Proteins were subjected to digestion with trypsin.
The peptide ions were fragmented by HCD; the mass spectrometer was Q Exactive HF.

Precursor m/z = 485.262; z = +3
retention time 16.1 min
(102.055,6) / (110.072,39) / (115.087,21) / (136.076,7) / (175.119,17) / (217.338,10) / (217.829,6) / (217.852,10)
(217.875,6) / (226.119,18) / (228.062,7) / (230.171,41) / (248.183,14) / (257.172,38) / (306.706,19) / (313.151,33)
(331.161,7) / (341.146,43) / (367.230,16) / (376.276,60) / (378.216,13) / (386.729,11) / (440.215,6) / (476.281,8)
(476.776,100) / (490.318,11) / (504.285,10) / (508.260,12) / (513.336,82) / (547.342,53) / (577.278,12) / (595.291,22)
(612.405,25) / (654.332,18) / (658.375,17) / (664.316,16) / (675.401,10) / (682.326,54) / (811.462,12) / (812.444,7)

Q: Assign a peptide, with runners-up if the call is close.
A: [+229.1629]-YDSSPQGNK[+229.1629] (confident)

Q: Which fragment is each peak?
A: 136.076 Y immonium | 230.171 intact tag | 313.151 int SPQ | 376.276 y1 | 378.216 y5-17^2 | 386.729 y5^2 | 490.318 y2 | 508.260 b2 | 547.342 y3 | 577.278 b3-18 | 595.291 b3 | 654.332 a4 | 658.375 y4-17 | 664.316 b4-18 | 675.401 y4 | 682.326 b4

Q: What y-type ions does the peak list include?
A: y1, y2, y3, y4 and y5.

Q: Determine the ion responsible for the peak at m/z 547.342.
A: That peak, m/z 547.342, is y3: the last 3 residues (GNK), charge 1+.

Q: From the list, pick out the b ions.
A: b2, b3 and b4.

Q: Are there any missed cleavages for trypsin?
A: No site was missed.